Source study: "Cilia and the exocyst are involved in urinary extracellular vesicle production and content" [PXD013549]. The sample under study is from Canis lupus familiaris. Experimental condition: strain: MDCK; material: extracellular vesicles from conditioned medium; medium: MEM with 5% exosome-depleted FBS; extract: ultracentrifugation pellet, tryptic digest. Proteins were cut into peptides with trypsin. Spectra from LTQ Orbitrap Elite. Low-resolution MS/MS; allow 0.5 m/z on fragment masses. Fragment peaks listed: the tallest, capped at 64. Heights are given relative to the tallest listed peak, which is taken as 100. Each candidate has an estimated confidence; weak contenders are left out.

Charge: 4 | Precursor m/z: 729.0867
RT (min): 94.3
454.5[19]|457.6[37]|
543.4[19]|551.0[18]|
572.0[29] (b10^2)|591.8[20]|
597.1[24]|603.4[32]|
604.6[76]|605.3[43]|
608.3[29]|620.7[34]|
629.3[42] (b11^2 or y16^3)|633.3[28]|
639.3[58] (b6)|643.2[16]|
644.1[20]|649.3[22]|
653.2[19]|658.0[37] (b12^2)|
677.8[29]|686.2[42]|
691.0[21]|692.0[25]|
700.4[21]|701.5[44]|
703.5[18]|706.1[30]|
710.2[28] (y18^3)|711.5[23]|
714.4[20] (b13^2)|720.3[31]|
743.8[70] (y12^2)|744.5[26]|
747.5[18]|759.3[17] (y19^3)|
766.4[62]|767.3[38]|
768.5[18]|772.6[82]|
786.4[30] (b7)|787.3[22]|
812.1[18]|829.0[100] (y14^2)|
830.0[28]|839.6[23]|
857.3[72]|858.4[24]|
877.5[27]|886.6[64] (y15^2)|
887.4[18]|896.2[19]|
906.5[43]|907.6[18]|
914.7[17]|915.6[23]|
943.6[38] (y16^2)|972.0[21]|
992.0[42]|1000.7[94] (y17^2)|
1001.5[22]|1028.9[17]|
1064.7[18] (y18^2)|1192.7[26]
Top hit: (+57.02)-ARPEGAFQNNDGLYDPDC(+57.02)DEKGLFK
Match confidence: doubtful, 25%
Close rivals: ARPE(+57.02)GAFQNNDGLYDPDC(+57.02)DEKGLFK (doubtful, 5%)
Measured neutral mass: 2912.318 Da